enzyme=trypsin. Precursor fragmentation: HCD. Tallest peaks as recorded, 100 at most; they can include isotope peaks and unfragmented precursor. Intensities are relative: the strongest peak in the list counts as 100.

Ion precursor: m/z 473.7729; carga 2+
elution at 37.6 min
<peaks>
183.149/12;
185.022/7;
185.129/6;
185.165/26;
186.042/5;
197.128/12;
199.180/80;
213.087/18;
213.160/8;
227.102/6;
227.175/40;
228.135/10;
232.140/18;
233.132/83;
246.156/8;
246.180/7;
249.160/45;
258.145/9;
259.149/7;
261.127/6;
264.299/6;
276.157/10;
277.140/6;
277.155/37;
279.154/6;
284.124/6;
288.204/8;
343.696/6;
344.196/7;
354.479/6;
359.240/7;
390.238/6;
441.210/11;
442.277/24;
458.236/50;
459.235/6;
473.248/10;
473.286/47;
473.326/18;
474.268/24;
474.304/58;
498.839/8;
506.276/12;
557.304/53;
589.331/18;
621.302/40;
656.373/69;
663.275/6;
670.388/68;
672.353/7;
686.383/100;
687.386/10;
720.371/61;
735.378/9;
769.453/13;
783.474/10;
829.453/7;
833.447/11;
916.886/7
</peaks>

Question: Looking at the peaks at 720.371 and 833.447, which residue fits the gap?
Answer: Gap 113.076: leucine or isoleucine (L/I), residue mass 113.084.

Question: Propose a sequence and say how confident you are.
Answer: LLVDM(+15.99)IAR - 0.98

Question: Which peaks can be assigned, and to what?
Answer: 199.180 is a2, 227.175 is b2, 246.156 is y2, 359.240 is y3, 442.277 is y4-CH4SO, 506.276 is y4, 621.302 is y5, 656.373 is y6-CH4SO, 720.371 is y6, 769.453 is y7-CH4SO, 833.447 is y7
Looks chimeric with: YLLVPEGR/2 at m/z 473.77, with 232.140 is y2, 277.155 is b2, 390.238 is b3, 458.236 is y4, 557.304 is y5, 670.388 is y6, 783.474 is y7